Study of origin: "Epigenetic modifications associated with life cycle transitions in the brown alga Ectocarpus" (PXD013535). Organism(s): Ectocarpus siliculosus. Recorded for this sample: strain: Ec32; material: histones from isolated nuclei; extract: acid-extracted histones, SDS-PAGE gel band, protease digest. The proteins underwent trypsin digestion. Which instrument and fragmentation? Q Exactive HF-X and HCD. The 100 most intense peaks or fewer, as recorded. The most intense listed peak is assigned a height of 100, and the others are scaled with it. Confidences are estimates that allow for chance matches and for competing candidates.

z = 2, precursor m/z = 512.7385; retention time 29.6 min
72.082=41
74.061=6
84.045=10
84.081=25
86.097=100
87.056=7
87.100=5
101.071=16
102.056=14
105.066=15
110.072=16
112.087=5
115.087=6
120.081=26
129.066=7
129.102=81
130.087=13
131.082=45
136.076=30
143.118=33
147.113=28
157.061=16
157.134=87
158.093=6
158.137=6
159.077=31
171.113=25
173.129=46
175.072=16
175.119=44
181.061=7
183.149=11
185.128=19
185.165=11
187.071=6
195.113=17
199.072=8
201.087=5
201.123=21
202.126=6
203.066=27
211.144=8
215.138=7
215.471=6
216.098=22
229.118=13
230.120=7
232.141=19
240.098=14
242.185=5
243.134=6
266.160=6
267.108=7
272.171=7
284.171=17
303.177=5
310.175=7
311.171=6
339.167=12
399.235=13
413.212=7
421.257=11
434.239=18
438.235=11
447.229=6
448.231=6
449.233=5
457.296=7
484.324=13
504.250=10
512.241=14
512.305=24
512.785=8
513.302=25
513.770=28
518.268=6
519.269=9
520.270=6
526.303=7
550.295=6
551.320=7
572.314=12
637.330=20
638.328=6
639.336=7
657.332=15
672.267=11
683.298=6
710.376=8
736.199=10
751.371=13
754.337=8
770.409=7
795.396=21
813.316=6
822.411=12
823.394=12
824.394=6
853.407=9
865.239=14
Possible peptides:
#1 SDANSEFVR, near certain
Molecular formula: C42H65N13O17; Calculated mass: 1023.4621 Da; Precursor error: +0.3 ppm; Protein: PX domain-containing protein (Esi_0319_0024, D7FWZ4); Species: Ectocarpus siliculosus; Measured neutral mass: 1023.462 Da
Fragment annotation: 175.119 -> y1, 421.257 -> y3, 550.295 -> y4, 637.330 -> y5, 751.371 -> y6, 822.411 -> y7, 203.066 -> b2, 158.093 -> y1-17, 175.072 -> a2, 72.082 -> immonium V, 84.045 -> immonium E-18, 87.056 -> immonium N, 102.056 -> immonium E, 112.087 -> immonium R-17, 120.081 -> immonium F, 638.328 -> y5 M+1